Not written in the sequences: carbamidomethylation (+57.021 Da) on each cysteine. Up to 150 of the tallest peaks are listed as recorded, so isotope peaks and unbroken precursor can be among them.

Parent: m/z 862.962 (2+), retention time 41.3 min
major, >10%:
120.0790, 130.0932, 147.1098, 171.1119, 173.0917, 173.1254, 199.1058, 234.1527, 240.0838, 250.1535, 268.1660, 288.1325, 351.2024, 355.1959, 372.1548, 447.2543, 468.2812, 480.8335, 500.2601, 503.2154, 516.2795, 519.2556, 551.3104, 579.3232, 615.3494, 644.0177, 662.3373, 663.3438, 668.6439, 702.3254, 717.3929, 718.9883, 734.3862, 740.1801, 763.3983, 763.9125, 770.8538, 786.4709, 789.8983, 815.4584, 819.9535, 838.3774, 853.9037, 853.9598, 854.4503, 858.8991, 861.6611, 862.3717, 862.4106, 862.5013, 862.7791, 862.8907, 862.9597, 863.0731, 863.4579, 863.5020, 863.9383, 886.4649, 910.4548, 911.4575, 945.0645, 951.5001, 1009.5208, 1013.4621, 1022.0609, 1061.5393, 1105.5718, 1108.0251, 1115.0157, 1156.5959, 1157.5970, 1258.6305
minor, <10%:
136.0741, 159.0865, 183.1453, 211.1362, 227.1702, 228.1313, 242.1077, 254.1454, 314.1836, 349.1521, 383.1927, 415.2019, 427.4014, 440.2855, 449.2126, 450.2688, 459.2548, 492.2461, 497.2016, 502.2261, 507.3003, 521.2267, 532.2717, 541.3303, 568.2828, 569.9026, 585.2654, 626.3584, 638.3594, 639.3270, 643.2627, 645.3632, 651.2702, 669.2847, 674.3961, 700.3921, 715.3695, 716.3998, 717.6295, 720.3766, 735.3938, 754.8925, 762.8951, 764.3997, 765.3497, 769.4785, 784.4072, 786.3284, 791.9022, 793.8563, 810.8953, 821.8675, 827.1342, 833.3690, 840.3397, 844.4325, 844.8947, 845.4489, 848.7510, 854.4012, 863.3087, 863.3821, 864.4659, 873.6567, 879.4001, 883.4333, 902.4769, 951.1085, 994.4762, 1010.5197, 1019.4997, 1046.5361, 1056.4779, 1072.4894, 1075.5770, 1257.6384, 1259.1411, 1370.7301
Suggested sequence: SIGPLTFVFTGTGNVSK (very strong)
Theoretical neutral mass: 1723.9145 Da | Share of listed intensity explained: 28% | Bond coverage: 11 of 16 | Protein's organism: Homo sapiens | Neutral mass: 1723.909 Da
Fragment ions:
imm F 120.08
y(1) 147.11
a(2) 173.13
internal IGP 268.17
b(4) 355.20
a(5) 440.29
y(4) 447.25
b(5)-H2O 450.27
internal PLTF 459.25
b(5) 468.28
b(6)-H2O 551.31
y(7) 662.34
b(7) 716.40
y(14)²⁺ 734.39
y(15)²⁺ 762.90
y(8) 763.40
y(8) isotope 764.40
b(8) 815.46
precursor-H2O²⁺ 853.96
precursor-NH3²⁺ 854.45
precursor²⁺ 862.96
y(9) 910.45
y(9) isotope 911.46
y(10) 1009.52
y(10) isotope 1010.52
y(11) 1156.60
y(11) isotope 1157.60
y(12) 1257.64
y(13) 1370.73

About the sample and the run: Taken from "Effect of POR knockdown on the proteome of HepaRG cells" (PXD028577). The sample was prepared from Homo sapiens. Conditions of this sample: strain: HepaRG; material: differentiated HepaRG cells. Proteins were digested with trypsin. Instrument of acquisition: 6550 iFunnel Q-TOF LC/MS.